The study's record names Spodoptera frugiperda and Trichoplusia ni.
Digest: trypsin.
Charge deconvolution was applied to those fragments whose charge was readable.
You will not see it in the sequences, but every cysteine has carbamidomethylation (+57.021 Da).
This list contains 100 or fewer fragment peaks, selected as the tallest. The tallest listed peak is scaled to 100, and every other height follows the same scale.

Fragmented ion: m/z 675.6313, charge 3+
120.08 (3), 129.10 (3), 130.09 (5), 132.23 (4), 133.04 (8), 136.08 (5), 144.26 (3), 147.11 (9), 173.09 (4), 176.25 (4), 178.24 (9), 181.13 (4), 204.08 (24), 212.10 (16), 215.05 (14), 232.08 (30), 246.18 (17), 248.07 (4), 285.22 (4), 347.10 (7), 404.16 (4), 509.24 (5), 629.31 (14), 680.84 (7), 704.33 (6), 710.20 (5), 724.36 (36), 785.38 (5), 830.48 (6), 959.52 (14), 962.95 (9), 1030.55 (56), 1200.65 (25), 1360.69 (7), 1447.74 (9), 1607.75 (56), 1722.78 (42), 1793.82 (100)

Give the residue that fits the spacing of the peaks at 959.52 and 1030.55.
Between the peaks lies a gap of 71.03, matching alanine (A), for which the residue mass is 71.04.

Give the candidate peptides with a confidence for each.
ACADCSCGLAEELRGEVK
Match confidence: 99%

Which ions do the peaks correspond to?
129.10: y1-H2O
130.09: y1-NH3
133.04: Imm-C(cam)
147.11: y1
204.08: a2
232.08: b2
246.18: y2
248.07: internal-CS
347.10: internal-CAD
680.84: y12(2+)
724.36: y13(2+)
830.48: y7
959.52: y8
1030.55: y9
1200.65: y11
1360.69: y12
1447.74: y13
1607.75: y14
1722.78: y15
1793.82: y16

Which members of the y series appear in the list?
y1, y2, y7, y8, y9, y11, y12, y13, y14, y15 and y16.

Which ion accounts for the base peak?
The annotation at m/z 1793.82 is y16, which stands for the last 16 residues (ADCSCGLAEELRGEVK), charge 1+.